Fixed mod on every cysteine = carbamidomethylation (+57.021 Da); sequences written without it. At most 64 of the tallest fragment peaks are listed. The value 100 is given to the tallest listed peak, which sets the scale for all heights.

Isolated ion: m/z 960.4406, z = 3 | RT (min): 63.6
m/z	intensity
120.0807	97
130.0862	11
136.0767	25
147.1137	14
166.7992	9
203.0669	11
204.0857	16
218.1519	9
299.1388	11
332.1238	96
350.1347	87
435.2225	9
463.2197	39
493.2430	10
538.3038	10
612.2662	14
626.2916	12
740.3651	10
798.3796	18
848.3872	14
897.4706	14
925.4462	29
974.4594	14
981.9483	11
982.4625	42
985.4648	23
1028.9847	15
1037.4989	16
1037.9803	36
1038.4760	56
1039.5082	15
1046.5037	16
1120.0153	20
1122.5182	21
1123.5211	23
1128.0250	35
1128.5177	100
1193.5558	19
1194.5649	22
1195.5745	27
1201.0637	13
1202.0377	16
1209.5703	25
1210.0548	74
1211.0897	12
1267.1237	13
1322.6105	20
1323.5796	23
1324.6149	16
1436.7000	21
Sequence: DSFLYYQNGQDILEAHSASGSSW[Trp->Kynurenin]TAK
Estimated confidence: speculative
Close rivals: none found
Explained peaks:
m/z 120.0807: immonium F
m/z 130.0862: y1-NH3
m/z 136.0767: immonium Y
m/z 147.1137: y1
m/z 203.0669: b2
m/z 218.1519: y2
m/z 332.1238: b3-H2O
m/z 350.1347: b3
m/z 435.2225: a4
m/z 463.2197: b4
m/z 626.2916: b5
m/z 740.3651: y7
m/z 981.9483: y19^2
m/z 982.4625: b17-H2O^2
m/z 985.4648: y10
m/z 1122.5182: y11
m/z 1123.5211: y11 M+1
m/z 1193.5558: y12
m/z 1194.5649: y12 M+1
m/z 1195.5745: y12 M+2
m/z 1322.6105: y13

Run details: The study's record names Lathyrus oleraceus and Aspergillus oryzae RIB40. The sample: material: aqueous extract of colonized pea; time: 7 days; medium: whole yellow pea (solid-state fermentation). enzyme=trypsin. Analysis was carried out on Orbitrap Exploris 480.